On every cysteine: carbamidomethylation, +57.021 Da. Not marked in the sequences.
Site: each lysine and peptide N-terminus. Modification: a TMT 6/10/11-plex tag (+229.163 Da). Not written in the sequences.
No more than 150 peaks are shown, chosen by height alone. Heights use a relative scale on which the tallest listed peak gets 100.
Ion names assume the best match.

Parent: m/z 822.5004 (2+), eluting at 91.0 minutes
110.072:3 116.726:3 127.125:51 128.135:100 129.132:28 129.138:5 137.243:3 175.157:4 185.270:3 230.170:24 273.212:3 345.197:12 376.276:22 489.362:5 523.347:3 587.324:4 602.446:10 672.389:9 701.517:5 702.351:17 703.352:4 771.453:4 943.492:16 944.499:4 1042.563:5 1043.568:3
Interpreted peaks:
376.276,y1 +K
489.362,y2 +I
602.446,y3 +L
701.517,y4 +V
345.197,b1 +D
587.324,b3 +LE
702.351,b4 +D
943.492,b6 +LQ
1042.563,b7 +V
230.170,tag ion
127.125,reporter
128.135,reporter
129.132,reporter
129.138,reporter
703.352,b4 13C
944.499,b6 13C
1043.568,b7 13C
Candidates:
1) DLEDLQVLIK (0.99)
Molecular formula: C69[13C]8H132N14[15N]2O22
Theoretical neutral mass: 1642.9911 Da
Share of listed intensity explained: 90%
Order taken from the database: L2-E3, L5-Q6

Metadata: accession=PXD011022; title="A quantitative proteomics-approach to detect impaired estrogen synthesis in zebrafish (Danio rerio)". The sample is from Danio rerio. Conditions of this sample: material: liver; time: 21 days exposure. Digestion: trypsin. The experiment used Q Exactive as its mass spectrometer.